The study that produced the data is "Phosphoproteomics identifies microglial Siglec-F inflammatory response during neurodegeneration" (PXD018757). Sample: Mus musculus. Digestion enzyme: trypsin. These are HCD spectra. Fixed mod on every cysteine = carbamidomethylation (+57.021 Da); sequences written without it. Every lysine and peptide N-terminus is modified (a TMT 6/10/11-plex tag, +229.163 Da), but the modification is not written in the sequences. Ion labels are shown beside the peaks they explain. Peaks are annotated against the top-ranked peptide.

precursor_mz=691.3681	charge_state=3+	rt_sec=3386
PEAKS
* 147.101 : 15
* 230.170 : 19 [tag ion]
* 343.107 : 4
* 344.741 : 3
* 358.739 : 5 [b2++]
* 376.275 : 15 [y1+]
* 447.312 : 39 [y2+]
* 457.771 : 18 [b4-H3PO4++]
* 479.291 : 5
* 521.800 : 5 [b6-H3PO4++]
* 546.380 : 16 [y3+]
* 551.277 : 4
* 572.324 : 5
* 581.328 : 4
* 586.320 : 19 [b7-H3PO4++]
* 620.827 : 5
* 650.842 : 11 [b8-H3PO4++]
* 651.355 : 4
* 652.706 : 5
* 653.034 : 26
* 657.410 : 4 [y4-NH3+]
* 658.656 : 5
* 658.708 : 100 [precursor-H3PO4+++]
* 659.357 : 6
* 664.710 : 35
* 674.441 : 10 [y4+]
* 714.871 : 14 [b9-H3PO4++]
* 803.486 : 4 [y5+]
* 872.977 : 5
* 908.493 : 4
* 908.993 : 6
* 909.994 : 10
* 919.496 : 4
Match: KEES[Phospho]AGEEQVAK (confidence 0.99)
Formula: C77[13C]12H150N18[15N]3O32P
Monoisotopic mass: 2071.0807 Da
Precursor mass error: +0.9 ppm
Matched intensity: 65%
Bond coverage: 6 of 11
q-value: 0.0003
Precursor neutral mass: 2071.082 Da